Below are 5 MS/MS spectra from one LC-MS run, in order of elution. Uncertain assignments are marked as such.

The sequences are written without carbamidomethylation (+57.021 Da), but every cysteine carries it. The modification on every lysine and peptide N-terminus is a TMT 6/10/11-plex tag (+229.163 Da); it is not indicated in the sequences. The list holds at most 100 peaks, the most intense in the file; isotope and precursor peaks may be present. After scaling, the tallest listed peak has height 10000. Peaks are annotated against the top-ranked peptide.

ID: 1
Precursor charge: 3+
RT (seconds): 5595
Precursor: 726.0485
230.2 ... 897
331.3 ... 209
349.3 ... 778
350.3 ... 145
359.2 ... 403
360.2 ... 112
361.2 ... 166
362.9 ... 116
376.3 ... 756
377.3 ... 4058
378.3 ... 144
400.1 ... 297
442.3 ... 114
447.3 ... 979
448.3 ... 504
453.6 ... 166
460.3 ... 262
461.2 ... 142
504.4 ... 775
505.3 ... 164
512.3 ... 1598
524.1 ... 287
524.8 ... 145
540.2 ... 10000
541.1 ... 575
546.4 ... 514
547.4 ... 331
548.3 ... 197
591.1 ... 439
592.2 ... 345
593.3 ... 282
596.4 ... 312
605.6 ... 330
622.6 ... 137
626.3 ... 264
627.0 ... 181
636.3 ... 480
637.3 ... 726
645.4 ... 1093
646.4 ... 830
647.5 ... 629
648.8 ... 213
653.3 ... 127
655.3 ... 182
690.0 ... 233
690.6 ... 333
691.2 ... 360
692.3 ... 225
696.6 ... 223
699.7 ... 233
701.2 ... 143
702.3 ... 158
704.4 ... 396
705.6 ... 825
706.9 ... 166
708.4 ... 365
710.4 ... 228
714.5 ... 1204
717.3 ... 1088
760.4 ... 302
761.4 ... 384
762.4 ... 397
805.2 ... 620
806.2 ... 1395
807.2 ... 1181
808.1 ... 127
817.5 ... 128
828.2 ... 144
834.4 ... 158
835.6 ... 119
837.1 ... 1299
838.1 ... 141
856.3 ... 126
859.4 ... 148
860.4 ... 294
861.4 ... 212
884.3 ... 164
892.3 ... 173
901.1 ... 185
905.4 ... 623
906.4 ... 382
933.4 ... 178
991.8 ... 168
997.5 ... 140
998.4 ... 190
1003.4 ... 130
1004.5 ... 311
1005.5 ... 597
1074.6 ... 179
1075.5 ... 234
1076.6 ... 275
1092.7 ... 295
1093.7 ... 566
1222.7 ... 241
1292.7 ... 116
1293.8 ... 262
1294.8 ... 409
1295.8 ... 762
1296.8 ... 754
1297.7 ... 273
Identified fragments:
m/z 376.3: y1
m/z 447.3: y2
m/z 504.4: y3
m/z 505.3: y3+i
m/z 596.4: b4
m/z 762.4: y12²⁺
m/z 837.1: b14²⁺
m/z 905.4: y7
m/z 906.4: y7+i
Sequences that fit:
* GLPVGACINCADNTGAK (fairly high)
Precursor error: +2.5 ppm
Intensity explained: 11%

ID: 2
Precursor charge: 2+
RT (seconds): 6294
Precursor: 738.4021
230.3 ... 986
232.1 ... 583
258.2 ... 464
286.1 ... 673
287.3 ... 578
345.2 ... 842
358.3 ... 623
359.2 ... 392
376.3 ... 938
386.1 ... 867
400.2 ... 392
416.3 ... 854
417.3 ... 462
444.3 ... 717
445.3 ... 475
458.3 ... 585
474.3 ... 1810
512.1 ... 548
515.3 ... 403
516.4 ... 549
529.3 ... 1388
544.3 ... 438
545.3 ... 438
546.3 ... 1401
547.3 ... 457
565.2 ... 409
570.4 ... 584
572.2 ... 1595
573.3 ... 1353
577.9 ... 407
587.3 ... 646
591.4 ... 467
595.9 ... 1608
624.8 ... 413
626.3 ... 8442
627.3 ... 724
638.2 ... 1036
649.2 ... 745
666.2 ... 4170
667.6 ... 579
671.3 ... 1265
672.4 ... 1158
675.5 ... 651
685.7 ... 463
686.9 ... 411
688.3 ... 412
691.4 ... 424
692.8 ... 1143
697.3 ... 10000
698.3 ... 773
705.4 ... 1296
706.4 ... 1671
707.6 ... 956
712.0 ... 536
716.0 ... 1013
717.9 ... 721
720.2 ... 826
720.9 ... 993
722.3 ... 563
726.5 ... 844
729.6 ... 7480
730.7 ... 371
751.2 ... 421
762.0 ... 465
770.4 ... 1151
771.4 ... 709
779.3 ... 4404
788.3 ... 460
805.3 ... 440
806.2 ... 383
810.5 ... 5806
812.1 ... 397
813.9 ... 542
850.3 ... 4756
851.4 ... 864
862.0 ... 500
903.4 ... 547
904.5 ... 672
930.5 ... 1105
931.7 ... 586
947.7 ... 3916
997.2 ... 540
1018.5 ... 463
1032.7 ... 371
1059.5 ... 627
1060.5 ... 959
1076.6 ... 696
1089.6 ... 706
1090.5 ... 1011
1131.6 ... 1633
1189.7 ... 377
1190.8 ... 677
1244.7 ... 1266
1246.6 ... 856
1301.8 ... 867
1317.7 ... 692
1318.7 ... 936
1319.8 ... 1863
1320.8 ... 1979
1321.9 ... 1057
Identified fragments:
m/z 232.1: y2
m/z 345.2: y3
m/z 358.3: a2
m/z 386.1: b2
m/z 416.3: y4
m/z 544.3: a4
m/z 572.2: b4
m/z 671.3: b5
m/z 688.3: y6-NH3
m/z 705.4: y6
m/z 770.4: b6
m/z 771.4: b6+i
m/z 903.4: y8
m/z 930.5: b7
m/z 1059.5: b8
m/z 1089.6: y10
Sequences that fit:
* GVGEVVCEALGR with an M+1 precursor (fairly high)
Intensity explained: 11%

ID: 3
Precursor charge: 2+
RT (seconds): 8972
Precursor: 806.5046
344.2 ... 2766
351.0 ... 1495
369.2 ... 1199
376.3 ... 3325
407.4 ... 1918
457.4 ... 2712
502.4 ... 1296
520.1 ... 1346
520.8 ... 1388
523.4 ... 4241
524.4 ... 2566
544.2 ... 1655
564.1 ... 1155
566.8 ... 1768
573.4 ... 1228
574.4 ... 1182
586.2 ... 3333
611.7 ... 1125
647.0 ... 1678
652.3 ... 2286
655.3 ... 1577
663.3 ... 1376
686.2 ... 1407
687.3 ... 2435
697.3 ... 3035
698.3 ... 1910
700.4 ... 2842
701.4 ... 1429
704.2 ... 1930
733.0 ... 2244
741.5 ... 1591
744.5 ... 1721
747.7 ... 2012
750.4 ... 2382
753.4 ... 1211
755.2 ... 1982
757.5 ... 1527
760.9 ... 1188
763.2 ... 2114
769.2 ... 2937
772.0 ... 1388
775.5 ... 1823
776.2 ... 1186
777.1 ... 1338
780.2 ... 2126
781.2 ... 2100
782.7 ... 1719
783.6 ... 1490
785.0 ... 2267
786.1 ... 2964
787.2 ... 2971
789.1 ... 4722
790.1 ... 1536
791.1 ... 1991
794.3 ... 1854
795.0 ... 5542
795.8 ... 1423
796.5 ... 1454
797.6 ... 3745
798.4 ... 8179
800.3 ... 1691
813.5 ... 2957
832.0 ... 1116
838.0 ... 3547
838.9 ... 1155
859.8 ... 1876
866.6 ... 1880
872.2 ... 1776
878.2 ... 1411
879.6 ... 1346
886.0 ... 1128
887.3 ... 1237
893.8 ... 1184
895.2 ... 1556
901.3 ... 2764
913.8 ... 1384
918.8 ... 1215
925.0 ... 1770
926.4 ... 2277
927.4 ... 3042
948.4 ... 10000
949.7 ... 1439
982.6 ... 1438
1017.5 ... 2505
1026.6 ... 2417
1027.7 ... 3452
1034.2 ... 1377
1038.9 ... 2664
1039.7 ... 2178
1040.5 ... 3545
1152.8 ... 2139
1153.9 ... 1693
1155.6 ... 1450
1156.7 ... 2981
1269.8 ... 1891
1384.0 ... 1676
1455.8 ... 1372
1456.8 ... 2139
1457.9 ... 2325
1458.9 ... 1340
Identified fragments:
m/z 344.2: b1
m/z 573.4: y5
m/z 586.2: b3
m/z 700.4: b4
m/z 701.4: b4+i
m/z 796.5: b5-NH3
m/z 797.6: prec-H2O²⁺
m/z 798.4: prec-NH3²⁺
m/z 813.5: b5
m/z 1026.6: y9
m/z 1152.8: b8
m/z 1153.9: b8+i
m/z 1155.6: y10
Sequences that fit:
* NLQ[Deamidated]NLLIITAIR (medium)

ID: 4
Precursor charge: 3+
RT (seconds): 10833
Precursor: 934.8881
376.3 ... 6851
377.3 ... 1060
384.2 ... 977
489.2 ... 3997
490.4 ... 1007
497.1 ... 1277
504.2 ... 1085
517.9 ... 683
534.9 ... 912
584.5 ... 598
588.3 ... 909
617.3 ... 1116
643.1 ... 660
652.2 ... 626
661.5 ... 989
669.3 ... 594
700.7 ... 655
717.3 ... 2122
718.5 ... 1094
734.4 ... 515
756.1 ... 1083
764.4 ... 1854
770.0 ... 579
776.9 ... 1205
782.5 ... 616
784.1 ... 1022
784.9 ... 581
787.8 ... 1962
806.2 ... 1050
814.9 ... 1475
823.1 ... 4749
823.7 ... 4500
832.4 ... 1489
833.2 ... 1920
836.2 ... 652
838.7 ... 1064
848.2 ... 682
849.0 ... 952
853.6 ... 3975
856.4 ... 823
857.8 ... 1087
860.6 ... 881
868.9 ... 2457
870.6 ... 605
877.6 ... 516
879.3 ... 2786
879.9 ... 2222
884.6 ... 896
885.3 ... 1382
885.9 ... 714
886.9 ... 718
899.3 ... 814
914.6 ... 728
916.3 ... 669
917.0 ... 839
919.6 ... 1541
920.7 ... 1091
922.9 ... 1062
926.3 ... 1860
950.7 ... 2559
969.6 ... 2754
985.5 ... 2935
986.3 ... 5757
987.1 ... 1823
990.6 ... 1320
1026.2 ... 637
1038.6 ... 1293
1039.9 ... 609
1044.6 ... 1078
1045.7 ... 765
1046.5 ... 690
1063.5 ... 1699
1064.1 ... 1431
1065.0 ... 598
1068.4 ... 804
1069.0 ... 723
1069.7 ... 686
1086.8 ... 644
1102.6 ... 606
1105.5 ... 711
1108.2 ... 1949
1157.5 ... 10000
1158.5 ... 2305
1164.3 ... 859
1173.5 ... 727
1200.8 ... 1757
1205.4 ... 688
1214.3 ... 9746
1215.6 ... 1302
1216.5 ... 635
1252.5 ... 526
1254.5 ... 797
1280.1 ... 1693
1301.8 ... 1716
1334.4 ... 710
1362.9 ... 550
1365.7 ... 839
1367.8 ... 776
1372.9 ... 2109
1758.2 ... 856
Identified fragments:
m/z 376.3: y1
m/z 377.3: y1+i
m/z 489.2: y2
m/z 584.5: b3
m/z 588.3: y3
m/z 717.3: y4
m/z 734.4: y11-H2O²⁺
m/z 823.1: b13²⁺
m/z 832.4: y5
m/z 856.4: b6
m/z 879.3: b14²⁺
m/z 917.0: y14²⁺
m/z 969.6: b7
m/z 985.5: b16²⁺
m/z 1044.6: y7
m/z 1045.7: y7+i
m/z 1068.4: b8
m/z 1157.5: y8
m/z 1158.5: y8+i
m/z 1215.6: b9
m/z 1216.5: b9+i
Sequences that fit:
* QILNSAIVM[Oxidation]TSQLLLVDEVLK with an M+1 precursor (high)
Intensity explained: 32%

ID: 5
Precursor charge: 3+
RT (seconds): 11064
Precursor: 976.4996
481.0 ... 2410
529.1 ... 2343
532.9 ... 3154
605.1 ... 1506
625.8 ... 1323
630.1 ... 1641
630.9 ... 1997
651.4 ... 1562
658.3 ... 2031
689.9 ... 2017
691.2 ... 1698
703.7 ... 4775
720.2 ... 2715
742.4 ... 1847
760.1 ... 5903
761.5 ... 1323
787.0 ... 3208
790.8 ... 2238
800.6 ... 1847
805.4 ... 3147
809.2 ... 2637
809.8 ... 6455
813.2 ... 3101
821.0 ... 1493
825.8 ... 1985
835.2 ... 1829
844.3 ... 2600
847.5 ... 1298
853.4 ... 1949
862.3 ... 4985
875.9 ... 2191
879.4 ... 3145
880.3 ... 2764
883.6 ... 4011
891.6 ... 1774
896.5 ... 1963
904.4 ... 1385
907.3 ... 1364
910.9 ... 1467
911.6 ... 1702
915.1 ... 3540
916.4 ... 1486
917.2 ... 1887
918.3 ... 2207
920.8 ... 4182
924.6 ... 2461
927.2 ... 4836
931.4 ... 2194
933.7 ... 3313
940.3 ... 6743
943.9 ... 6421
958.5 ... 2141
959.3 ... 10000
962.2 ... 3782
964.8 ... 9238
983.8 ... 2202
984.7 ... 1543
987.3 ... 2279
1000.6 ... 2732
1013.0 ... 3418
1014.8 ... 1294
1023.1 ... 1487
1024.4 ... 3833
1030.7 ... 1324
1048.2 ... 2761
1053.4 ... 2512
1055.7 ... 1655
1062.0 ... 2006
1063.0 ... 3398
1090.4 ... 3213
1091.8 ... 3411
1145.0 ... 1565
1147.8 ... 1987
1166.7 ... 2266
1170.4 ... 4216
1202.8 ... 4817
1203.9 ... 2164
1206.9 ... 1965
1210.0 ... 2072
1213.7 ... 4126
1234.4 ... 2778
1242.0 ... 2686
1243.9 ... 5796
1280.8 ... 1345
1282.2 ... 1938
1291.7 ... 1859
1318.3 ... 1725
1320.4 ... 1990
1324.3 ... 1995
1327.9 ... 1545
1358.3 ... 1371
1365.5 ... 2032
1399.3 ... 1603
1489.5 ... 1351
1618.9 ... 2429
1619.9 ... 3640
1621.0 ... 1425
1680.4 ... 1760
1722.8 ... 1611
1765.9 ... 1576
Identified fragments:
m/z 691.2: y8
m/z 805.4: y10
m/z 862.3: y11
m/z 883.6: b14²⁺
m/z 904.4: b6
m/z 940.3: b15²⁺
m/z 1062.0: b18²⁺
m/z 1090.4: b19²⁺
m/z 1202.8: b9
m/z 1203.9: b9+i
m/z 1618.9: b13
m/z 1765.9: b14
Sequences that fit:
* LADNCTGLQGFLVFNSVGGGTGSGLGSL (fairly high)
Precursor error: +2.5 ppm
Intensity explained: 14%

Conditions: organism=Paratrimastix pyriformis. enzyme=trypsin. The spectra come from Orbitrap Fusion, and fragmentation was by CID. MS2 resolution: low (0.5 m/z tolerance).